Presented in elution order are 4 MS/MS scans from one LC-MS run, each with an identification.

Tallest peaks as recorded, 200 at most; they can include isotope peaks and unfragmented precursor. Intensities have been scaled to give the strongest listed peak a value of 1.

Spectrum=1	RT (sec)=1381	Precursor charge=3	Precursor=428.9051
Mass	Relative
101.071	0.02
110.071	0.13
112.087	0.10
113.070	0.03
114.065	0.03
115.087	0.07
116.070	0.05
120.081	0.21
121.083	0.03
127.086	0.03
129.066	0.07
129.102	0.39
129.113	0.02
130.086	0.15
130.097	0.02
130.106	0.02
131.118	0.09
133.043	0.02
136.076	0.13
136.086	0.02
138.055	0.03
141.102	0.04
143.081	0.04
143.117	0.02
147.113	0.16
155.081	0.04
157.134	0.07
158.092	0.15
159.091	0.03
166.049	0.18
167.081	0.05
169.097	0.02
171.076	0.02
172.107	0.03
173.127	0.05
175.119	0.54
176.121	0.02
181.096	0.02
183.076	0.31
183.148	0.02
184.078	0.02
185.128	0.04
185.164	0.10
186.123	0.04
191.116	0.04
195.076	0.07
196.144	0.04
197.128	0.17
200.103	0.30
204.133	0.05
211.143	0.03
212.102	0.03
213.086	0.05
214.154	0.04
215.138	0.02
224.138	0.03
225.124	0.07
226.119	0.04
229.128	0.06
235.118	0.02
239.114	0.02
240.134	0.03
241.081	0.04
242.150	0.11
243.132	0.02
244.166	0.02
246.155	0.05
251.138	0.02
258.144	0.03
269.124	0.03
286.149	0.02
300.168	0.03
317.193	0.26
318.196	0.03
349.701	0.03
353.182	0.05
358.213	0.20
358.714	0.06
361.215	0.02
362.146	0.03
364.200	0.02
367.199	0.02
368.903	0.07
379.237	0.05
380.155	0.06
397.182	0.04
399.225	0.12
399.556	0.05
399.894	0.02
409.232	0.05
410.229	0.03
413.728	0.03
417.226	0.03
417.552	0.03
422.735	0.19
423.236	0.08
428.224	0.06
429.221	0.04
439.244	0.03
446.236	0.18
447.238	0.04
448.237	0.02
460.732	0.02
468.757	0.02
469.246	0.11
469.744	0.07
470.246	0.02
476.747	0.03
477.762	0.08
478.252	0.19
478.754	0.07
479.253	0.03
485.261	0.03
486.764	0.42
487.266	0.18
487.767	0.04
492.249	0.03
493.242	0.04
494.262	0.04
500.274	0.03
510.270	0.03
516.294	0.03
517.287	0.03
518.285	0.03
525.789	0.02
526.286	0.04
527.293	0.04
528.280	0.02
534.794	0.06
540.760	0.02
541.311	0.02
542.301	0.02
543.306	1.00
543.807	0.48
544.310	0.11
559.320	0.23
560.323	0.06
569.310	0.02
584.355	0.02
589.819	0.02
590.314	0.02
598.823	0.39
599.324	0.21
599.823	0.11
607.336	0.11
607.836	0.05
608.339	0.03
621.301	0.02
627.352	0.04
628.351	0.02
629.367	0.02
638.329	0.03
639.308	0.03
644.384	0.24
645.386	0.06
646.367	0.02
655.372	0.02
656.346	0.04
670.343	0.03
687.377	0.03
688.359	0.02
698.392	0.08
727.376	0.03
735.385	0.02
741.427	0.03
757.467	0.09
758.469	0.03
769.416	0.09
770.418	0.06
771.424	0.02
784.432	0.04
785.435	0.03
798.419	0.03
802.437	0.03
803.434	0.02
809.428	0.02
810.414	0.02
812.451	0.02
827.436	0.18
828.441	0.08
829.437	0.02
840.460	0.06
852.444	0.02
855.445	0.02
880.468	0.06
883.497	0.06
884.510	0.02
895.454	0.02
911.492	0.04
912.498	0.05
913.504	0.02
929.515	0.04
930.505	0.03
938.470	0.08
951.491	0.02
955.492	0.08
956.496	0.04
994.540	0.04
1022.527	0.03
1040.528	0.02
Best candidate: AQLQERLEAAR
Confidence in the match: near certain, 99%
Cleavages seen: 10 of 10
Labelled peaks: [(101.071, "Imm-Q"), (112.087, "Imm-R-NH3"), (115.087, "int(AA-CO)"), (129.113, "Imm-R"), (143.081, "int(AA)"), (158.092, "y1-NH3"), (172.107, "a2"), (175.119, "y1"), (176.121, "y1 iso1"), (183.076, "b2-NH3"), (184.078, "b2-NH3 iso1"), (200.103, "b2"), (214.154, "int(QL-CO)"), (215.138, "int(LE-CO)"), (225.124, "int(LE-H2O)"), (229.128, "y2-NH3"), (242.150, "int(QL)"), (243.132, "int(LE)"), (246.155, "y2"), (286.149, "int(ER)"), (300.168, "y3-NH3"), (317.193, "y3"), (318.196, "y3 iso1"), (349.701, "y6-NH3²⁺"), (358.213, "y6²⁺"), (358.714, "y6²⁺ iso1"), (413.728, "y7-H2O²⁺"), (422.735, "y7²⁺"), (423.236, "y7²⁺ iso1"), (428.224, "y4-H2O"), (446.236, "y4"), (447.238, "y4 iso1"), (448.237, "y4 iso2"), (477.762, "y8-H2O²⁺"), (478.252, "y8-NH3²⁺"), (478.754, "y8-NH3²⁺ iso1"), (479.253, "y8-NH3²⁺ iso2"), (486.764, "y8²⁺"), (487.266, "y8²⁺ iso1"), (487.767, "y8²⁺ iso2"), (527.293, "int(LQER)"), (528.280, "int(ERLE)"), (534.794, "y9-NH3²⁺"), (541.311, "y5-H2O"), (543.306, "y9²⁺"), (543.807, "y9²⁺ iso1"), (544.310, "y9²⁺ iso2"), (559.320, "y5"), (560.323, "y5 iso1"), (598.823, "y10-NH3²⁺"), (599.324, "y10-NH3²⁺ iso1"), (599.823, "y10-NH3²⁺ iso2"), (607.336, "y10²⁺"), (607.836, "y10²⁺ iso1"), (608.339, "y10²⁺ iso2"), (698.392, "y6-NH3"), (827.436, "y7-NH3"), (828.441, "y7-NH3 iso1"), (829.437, "y7-NH3 iso2"), (951.491, "b8-NH3"), (955.492, "y8-NH3"), (956.496, "y8-NH3 iso1"), (1022.527, "b9-NH3")]

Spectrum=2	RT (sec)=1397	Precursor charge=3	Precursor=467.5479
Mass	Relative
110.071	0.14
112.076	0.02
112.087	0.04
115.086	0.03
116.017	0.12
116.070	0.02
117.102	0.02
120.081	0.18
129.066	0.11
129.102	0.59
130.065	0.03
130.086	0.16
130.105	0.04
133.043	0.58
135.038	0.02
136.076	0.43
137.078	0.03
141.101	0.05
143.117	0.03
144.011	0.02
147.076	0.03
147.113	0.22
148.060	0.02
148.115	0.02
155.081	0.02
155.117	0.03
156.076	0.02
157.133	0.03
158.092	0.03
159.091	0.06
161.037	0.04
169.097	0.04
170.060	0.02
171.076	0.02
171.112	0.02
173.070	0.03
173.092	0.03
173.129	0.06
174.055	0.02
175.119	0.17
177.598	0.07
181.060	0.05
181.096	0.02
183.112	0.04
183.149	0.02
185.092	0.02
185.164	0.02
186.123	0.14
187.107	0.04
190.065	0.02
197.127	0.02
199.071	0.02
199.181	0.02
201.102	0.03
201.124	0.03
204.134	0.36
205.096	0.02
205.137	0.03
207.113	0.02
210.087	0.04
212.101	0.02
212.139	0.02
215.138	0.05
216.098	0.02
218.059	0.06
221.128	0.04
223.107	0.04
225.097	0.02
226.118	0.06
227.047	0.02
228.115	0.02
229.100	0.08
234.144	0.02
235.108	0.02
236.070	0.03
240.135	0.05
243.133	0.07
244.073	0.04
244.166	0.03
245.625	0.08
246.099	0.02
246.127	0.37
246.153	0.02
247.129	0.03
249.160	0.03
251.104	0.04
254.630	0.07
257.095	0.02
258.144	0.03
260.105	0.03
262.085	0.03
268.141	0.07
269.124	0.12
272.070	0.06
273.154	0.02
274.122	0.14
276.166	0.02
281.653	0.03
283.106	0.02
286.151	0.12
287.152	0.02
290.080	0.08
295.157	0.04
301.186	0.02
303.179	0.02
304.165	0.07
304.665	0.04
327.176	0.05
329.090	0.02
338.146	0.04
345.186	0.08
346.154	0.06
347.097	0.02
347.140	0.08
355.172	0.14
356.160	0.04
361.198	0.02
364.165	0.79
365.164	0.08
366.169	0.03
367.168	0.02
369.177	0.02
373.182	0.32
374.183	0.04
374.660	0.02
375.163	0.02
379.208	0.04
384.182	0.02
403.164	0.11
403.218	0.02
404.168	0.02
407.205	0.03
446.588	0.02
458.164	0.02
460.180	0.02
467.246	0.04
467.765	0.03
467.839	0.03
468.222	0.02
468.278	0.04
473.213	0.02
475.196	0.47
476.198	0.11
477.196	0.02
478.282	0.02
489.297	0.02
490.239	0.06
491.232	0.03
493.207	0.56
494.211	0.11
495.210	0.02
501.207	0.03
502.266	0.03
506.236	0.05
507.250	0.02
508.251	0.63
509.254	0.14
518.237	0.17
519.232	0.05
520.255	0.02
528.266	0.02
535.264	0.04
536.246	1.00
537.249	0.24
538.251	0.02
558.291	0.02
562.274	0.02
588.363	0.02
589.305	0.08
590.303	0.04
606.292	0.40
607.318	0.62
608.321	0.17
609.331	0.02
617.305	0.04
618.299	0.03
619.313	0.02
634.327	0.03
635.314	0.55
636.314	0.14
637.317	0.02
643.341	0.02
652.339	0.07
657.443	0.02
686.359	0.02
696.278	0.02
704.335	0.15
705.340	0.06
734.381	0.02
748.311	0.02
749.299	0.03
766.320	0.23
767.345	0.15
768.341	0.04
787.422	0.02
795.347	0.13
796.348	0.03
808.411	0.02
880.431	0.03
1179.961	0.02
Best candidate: ERSYVC(cam)IEC(cam)GK
Confidence in the match: near certain, 99%
Cleavages seen: 9 of 10
Labelled peaks: [(112.087, "Imm-R-NH3"), (129.102, "y1-H2O"), (130.086, "y1-NH3"), (130.105, "y1-H2O iso1"), (133.043, "Imm-C(cam)"), (136.076, "Imm-Y"), (137.078, "Imm-Y iso1"), (147.113, "y1"), (148.115, "y1 iso1"), (186.123, "y2-H2O"), (187.107, "y2-NH3"), (190.065, "int(C(cam)G-CO)"), (204.134, "y2"), (205.137, "y2 iso1"), (215.138, "int(IE-CO)"), (218.059, "int(C(cam)G)"), (223.107, "int(SY-CO)"), (243.133, "int(IE)"), (246.127, "int(C(cam)I-CO)"), (247.129, "int(C(cam)I-CO) iso1"), (251.104, "int(SY)"), (260.105, "int(VC(cam))"), (262.085, "int(EC(cam)-CO)"), (268.141, "b2-H2O"), (269.124, "b2-NH3"), (272.070, "int(EC(cam)-H2O)"), (274.122, "int(C(cam)I)"), (286.151, "b2"), (287.152, "b2 iso1"), (290.080, "int(EC(cam))"), (345.186, "a3"), (346.154, "y3-H2O"), (347.140, "y3-NH3"), (355.172, "b3-H2O"), (356.160, "b3-NH3"), (364.165, "y3"), (365.164, "y3 iso1"), (366.169, "y3 iso2"), (373.182, "b3"), (374.183, "b3 iso1"), (374.660, "y6-H2O²⁺"), (375.163, "y6-H2O²⁺ iso1"), (403.164, "int(C(cam)IE)"), (404.168, "int(C(cam)IE) iso1"), (407.205, "int(RSY)"), (475.196, "y4-H2O"), (476.198, "y4-H2O iso1"), (493.207, "y4"), (494.211, "y4 iso1"), (495.210, "y4 iso2"), (508.251, "a4"), (509.254, "a4 iso1"), (518.237, "b4-H2O"), (536.246, "b4"), (537.249, "b4 iso1"), (538.251, "b4 iso2"), (606.292, "y5"), (607.318, "a5"), (608.321, "a5 iso1"), (617.305, "b5-H2O"), (635.314, "b5"), (636.314, "b5 iso1"), (637.317, "b5 iso2"), (748.311, "y6-H2O"), (749.299, "y6-NH3"), (766.320, "y6"), (767.345, "a6"), (795.347, "b6"), (796.348, "b6 iso1")]

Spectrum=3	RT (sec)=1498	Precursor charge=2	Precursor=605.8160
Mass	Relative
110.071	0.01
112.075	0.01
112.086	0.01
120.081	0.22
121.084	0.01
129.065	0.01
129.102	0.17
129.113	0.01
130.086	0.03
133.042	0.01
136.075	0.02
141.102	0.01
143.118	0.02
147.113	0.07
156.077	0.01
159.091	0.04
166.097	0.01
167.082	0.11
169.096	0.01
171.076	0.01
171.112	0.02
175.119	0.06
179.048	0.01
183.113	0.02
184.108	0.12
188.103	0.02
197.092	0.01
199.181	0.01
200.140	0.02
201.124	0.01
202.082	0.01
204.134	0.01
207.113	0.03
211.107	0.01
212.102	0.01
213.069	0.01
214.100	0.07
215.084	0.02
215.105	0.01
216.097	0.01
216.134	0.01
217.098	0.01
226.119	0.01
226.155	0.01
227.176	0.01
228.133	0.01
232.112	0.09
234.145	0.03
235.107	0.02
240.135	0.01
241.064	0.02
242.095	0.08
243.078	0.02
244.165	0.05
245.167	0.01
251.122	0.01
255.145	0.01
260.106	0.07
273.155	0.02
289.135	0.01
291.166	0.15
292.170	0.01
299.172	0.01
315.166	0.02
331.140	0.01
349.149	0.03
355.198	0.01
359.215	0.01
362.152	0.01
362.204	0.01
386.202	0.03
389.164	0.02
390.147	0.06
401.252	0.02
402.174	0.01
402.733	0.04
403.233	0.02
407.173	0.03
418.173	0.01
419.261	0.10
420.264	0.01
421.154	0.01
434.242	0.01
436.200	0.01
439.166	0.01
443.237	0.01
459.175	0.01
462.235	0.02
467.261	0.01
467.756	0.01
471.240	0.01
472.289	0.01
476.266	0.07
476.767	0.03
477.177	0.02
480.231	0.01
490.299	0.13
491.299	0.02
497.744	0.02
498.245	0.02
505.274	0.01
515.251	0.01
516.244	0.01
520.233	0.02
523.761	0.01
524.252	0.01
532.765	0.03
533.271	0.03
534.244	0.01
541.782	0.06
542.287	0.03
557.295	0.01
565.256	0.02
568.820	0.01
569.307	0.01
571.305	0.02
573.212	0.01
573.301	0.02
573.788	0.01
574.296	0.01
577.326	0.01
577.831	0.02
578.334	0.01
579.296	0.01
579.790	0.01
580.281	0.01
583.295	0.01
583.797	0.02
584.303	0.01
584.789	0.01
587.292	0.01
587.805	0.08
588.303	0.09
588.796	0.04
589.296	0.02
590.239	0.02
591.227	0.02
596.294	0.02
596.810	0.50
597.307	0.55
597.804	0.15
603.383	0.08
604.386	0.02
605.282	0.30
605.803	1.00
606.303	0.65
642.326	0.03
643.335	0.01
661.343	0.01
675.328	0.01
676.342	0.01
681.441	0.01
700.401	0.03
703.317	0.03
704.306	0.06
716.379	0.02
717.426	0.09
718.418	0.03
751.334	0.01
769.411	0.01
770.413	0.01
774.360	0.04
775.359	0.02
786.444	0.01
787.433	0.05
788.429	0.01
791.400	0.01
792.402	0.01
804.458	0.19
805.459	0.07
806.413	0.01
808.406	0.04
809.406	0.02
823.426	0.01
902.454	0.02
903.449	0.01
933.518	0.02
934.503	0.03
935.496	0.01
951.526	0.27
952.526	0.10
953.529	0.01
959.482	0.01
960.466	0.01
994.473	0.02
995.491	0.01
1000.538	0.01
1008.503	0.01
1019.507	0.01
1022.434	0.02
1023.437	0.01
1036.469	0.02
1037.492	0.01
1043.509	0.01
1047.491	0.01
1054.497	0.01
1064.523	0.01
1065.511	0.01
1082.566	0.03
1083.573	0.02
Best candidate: QMFSNLAKGSK
Confidence in the match: near certain, 99%
Cleavages seen: 10 of 10
Labelled peaks: [(120.081, "Imm-F"), (121.084, "Imm-F iso1"), (129.102, "y1-H2O"), (130.086, "y1-NH3"), (147.113, "y1"), (200.140, "int(AK)"), (202.082, "int(SN)"), (207.113, "int(FS-CO)"), (216.134, "y2-H2O"), (217.098, "int(FS-H2O)"), (228.133, "int(NL)"), (232.112, "a2"), (234.145, "y2"), (235.107, "int(FS)"), (242.095, "b2-H2O"), (243.078, "b2-NH3"), (260.106, "b2"), (273.155, "y3-H2O"), (291.166, "y3"), (292.170, "y3 iso1"), (299.172, "int(NLA)"), (315.166, "int(SNL)"), (331.140, "int(FSN-H2O)"), (349.149, "int(FSN)"), (359.215, "y7²⁺"), (386.202, "int(SNLA)"), (389.164, "b3-H2O"), (390.147, "b3-NH3"), (401.252, "y4-H2O"), (402.733, "y8²⁺"), (403.233, "y8²⁺ iso1"), (407.173, "b3"), (419.261, "y4"), (420.264, "y4 iso1"), (462.235, "int(FSNL)"), (467.261, "y9-H2O²⁺"), (467.756, "y9-NH3²⁺"), (472.289, "y5-H2O"), (476.266, "y9²⁺"), (476.767, "y9²⁺ iso1"), (477.177, "b4-NH3"), (490.299, "y5"), (491.299, "y5 iso1"), (523.761, "b10-H2O²⁺"), (524.252, "b10-NH3²⁺"), (532.765, "b10²⁺"), (533.271, "y10-NH3²⁺"), (541.782, "y10²⁺"), (542.287, "y10²⁺ iso1"), (590.239, "b5-H2O"), (591.227, "b5-NH3"), (596.810, "precursor-H2O²⁺"), (597.307, "precursor-NH3²⁺"), (597.804, "precursor-NH3²⁺ iso1"), (603.383, "y6"), (604.386, "y6 iso1"), (700.401, "y7-NH3"), (703.317, "b6-H2O"), (704.306, "b6-NH3"), (717.426, "y7"), (774.360, "b7-H2O"), (775.359, "b7-H2O iso1"), (786.444, "y8-H2O"), (787.433, "y8-NH3"), (804.458, "y8"), (805.459, "y8 iso1"), (902.454, "b8-H2O"), (933.518, "y9-H2O"), (934.503, "y9-NH3"), (951.526, "y9"), (952.526, "y9 iso1"), (953.529, "y9 iso2"), (959.482, "b9-H2O"), (960.466, "b9-NH3"), (1047.491, "b10-NH3"), (1064.523, "b10"), (1082.566, "y10"), (1083.573, "y10 iso1")]

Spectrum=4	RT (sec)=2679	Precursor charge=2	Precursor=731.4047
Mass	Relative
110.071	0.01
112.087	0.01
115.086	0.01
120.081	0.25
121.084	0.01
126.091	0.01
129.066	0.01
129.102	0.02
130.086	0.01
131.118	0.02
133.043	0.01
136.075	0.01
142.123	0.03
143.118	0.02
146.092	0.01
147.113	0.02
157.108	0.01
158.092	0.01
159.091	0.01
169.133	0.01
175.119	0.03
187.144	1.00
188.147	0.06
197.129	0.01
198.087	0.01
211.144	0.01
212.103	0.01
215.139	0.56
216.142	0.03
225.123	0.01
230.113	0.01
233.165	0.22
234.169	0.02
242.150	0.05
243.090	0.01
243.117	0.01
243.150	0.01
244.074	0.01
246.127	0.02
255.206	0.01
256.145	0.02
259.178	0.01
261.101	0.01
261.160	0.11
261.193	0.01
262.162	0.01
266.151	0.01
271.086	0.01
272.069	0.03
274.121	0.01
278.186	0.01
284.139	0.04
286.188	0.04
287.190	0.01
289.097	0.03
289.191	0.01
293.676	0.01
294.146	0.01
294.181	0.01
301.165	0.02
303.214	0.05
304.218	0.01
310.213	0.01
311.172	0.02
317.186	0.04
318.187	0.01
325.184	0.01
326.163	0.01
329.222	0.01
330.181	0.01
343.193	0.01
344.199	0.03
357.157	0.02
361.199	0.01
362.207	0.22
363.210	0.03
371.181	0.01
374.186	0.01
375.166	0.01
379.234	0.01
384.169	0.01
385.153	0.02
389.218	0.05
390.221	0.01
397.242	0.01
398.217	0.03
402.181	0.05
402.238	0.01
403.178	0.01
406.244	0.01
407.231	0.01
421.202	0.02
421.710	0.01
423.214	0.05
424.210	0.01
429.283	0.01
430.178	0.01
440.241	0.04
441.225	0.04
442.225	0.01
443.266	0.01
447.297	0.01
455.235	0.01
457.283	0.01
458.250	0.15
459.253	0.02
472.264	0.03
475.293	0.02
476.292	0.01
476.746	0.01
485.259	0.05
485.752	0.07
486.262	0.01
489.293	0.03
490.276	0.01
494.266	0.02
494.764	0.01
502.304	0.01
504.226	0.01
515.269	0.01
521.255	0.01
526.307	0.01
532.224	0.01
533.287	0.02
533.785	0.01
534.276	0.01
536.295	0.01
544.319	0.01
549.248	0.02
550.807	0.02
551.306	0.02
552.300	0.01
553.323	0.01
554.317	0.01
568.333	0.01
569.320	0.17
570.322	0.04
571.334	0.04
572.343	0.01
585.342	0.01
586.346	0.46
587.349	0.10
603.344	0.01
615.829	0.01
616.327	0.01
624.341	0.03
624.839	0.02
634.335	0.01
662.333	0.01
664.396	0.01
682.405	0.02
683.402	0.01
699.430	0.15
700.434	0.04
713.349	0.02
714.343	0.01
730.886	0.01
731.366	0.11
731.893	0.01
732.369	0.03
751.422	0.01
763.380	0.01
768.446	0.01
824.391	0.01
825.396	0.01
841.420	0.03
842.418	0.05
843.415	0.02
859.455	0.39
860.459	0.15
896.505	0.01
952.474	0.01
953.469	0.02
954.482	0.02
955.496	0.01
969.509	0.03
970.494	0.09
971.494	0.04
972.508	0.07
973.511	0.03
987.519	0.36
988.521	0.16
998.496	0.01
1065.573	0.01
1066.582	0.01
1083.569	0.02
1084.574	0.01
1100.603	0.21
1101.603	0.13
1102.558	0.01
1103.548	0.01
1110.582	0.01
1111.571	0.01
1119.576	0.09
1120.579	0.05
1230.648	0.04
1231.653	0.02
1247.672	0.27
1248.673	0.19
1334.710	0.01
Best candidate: TIFLQC(cam)LPWRK
Confidence in the match: near certain, 99%
Cleavages seen: 9 of 10
Labelled peaks: [(112.087, "Imm-R-NH3"), (120.081, "Imm-F"), (121.084, "Imm-F iso1"), (129.102, "y1-H2O"), (130.086, "y1-NH3"), (133.043, "Imm-C(cam)"), (147.113, "y1"), (159.091, "Imm-W"), (187.144, "a2"), (188.147, "a2 iso1"), (197.129, "b2-H2O"), (211.144, "int(LP)"), (215.139, "b2"), (216.142, "b2 iso1"), (233.165, "int(IF-CO)"), (234.169, "int(IF-CO) iso1"), (242.150, "int(LQ)"), (243.150, "int(LQ) iso1"), (246.127, "int(C(cam)L-CO)"), (256.145, "int(PW-CO)"), (261.101, "int(QC(cam)-CO)"), (261.160, "int(IF)"), (262.162, "int(IF) iso1"), (274.121, "int(C(cam)L)"), (284.139, "int(PW)"), (286.188, "y2-NH3"), (287.190, "y2-NH3 iso1"), (289.097, "int(QC(cam))"), (303.214, "y2"), (304.218, "y2 iso1"), (344.199, "b3-H2O"), (362.207, "b3"), (363.210, "b3 iso1"), (389.218, "int(FLQ)"), (390.221, "int(FLQ) iso1"), (402.181, "int(LQC(cam))"), (440.241, "int(PWR)"), (447.297, "a4"), (457.283, "b4-H2O"), (472.264, "y3-NH3"), (475.293, "b4"), (476.292, "b4 iso1"), (485.752, "y7-NH3²⁺"), (489.293, "y3"), (494.266, "y7²⁺"), (494.764, "y7²⁺ iso1"), (502.304, "int(IFLQ)"), (515.269, "int(LQC(cam)L)"), (549.248, "int(FLQC(cam))"), (550.807, "y8²⁺"), (551.306, "y8²⁺ iso1"), (553.323, "int(LPWR)"), (568.333, "y4-H2O"), (569.320, "y4-NH3"), (570.322, "y4-NH3 iso1"), (585.342, "b5-H2O"), (586.346, "y4"), (587.349, "y4 iso1"), (603.344, "b5"), (615.829, "y9-NH3²⁺"), (616.327, "y9-NH3²⁺ iso1"), (624.341, "y9²⁺"), (624.839, "y9²⁺ iso1"), (682.405, "y5-NH3"), (683.402, "y5-NH3 iso1"), (699.430, "y5"), (700.434, "y5 iso1"), (763.380, "b6"), (859.455, "y6"), (860.459, "y6 iso1"), (970.494, "y7-NH3"), (971.494, "y7-NH3 iso1"), (987.519, "y7"), (988.521, "y7 iso1"), (1083.569, "y8-NH3"), (1084.574, "y8-NH3 iso1"), (1100.603, "y8"), (1101.603, "y8 iso1"), (1230.648, "y9-NH3"), (1231.653, "y9-NH3 iso1"), (1247.672, "y9"), (1248.673, "y9 iso1")]

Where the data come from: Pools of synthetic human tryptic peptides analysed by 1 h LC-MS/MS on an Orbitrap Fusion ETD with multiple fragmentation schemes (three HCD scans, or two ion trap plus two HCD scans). Conditions of this sample: run type: standard. Fragment ions were generated by HCD. Origin: chemical peptide synthesis.